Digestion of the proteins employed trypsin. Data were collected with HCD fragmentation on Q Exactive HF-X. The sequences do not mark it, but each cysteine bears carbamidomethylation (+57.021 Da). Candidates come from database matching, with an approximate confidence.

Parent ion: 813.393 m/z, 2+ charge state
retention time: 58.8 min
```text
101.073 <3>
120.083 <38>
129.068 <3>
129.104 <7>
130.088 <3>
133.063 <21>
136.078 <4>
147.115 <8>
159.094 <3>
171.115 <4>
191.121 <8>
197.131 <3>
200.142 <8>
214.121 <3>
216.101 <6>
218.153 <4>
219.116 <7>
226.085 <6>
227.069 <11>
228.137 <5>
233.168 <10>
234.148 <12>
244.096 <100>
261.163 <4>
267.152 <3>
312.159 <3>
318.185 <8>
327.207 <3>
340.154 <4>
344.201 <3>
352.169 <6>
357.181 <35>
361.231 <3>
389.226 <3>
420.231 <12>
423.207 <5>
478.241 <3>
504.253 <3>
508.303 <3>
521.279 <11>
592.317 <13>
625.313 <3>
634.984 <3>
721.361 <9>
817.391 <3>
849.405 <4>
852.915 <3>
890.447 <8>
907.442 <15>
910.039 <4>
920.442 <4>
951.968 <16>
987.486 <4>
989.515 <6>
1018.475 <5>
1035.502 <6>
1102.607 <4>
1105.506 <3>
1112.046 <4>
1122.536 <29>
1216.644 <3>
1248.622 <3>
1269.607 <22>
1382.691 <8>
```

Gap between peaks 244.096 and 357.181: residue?
The match is leucine or isoleucine (L/I): gap 113.085, residue mass 113.084.

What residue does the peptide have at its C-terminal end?
It is lysine (K).

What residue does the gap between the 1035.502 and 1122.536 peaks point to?
The step is 87.034; serine (S) has residue mass 87.032 and matches it.

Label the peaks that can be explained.
147.115: y1, 234.148: y2, 420.231: y3, 521.279: y4, 592.317: y5, 721.361: y6, 907.442: y7, 1035.502: y8, 1122.536: y9, 1269.607: y10, 1382.691: y11, 244.096: b2, 357.181: b3, 504.253: b4, 1105.506: b9, 129.104: y1-H2O, 130.088: y1-NH3, 1018.475: y8-NH3, 226.085: b2-H2O, 227.069: b2-NH3, 340.154: b3-NH3, 216.101: a2, 233.168: internal LF-CO, 261.163: internal LF, 389.226: internal QLF, 101.073: Q immonium, 120.083: F immonium, 159.094: W immonium

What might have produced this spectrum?
- DQLFSQWEATWSK (0.99)

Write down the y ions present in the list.
y1, y2, y3, y4, y5, y6, y7, y8, y9, y10 and y11.

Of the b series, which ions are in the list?
b2, b3, b4 and b9.

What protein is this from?
M3 family oligoendopeptidase (RAK27_06750, A0AAW9JS55, Carnobacterium maltaromaticum), residues 212 to 224.

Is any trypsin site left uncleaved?
No.